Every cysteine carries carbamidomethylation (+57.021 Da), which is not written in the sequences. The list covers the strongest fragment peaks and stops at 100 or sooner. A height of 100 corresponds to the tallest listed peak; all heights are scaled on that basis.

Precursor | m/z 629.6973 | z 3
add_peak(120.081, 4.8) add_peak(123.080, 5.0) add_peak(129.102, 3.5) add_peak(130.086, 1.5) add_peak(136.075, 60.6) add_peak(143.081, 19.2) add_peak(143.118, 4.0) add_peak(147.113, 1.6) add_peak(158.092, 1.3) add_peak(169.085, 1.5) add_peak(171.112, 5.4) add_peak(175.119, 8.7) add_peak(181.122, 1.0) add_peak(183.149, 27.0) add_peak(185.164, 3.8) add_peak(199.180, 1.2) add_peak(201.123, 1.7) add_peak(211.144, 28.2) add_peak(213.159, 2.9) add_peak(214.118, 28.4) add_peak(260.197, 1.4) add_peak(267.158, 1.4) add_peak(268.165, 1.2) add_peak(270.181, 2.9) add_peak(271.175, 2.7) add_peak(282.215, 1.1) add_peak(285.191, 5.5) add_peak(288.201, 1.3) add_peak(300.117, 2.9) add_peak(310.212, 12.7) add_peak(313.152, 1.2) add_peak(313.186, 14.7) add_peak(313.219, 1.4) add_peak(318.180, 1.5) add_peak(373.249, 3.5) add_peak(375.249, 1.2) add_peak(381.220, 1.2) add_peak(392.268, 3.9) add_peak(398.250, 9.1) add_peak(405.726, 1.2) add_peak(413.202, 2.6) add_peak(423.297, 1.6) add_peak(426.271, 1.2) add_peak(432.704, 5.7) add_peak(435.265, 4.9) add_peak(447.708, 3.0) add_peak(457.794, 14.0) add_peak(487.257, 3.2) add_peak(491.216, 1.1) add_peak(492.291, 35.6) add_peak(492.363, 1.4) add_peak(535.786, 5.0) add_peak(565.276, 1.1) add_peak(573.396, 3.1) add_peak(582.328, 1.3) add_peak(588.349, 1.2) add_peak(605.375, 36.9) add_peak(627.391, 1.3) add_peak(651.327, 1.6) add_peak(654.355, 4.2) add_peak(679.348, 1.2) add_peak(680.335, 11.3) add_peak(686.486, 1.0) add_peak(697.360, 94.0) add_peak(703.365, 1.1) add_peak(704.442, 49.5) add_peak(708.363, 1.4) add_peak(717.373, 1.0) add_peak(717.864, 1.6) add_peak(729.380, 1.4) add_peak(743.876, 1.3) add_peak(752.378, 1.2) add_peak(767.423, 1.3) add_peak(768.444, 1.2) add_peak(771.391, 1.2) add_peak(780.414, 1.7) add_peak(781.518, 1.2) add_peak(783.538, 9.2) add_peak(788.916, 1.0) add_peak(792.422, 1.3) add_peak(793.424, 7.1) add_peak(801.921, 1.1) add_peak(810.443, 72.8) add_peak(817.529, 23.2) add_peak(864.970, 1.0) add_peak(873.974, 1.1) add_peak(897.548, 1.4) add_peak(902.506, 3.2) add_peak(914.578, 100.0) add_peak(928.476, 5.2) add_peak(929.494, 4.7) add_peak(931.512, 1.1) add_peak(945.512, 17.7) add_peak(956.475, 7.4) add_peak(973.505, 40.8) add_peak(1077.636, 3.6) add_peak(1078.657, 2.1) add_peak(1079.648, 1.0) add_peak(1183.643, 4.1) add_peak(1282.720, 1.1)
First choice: (+43.01)-RVVPSDLYPLVLGFLR
Conf.: 0.99
Mods: carbamylation on the N-terminus
Chemical formula: C89H143N23O22
Matched intensity: 81%
Species: Homo sapiens
Marked peaks:
- 175.119: y1
- 288.201: y2
- 435.265: y3
- 492.291: y4
- 605.375: y5
- 704.442: y6
- 817.529: y7
- 914.578: y8
- 457.794: y8(2+)
- 1077.636: y9
- 398.250: b3
- 582.328: b5
- 697.360: b6
- 810.443: b7
- 405.726: b7(2+)
- 973.505: b8
- 487.257: b8(2+)
- 535.786: b9(2+)
- 1183.643: b10
- 1282.720: b11
- 158.092: y1-NH3
- 271.175: y2-NH3
- 588.349: y5-NH3
- 897.548: y8-NH3
- 381.220: b3-NH3
- 679.348: b6-H2O
- 680.335: b6-NH3
- 793.424: b7-NH3
- 956.475: b8-NH3
- 945.512: a8
- 143.118: int. LG-CO
- 171.112: int. LG
- 183.149: int. PL-CO
- 185.164: int. LV-CO
- 211.144: int. PL
- 213.159: int. LV
- 270.181: int. VLG
- 300.117: int. PSD
- 310.212: int. PLV
- 318.180: int. LGF
- 413.202: int. PSDL
- 423.297: int. PLVL
- 120.081: imm F
- 136.075: imm Y

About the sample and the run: The sample was taken from Homo sapiens. Conditions of this sample: run type: fraction series; strain: HEK293; material: cells; dose: 1 mg peptide; fraction: 04. Proteolytic enzyme: trypsin. Method used for fragmentation: HCD.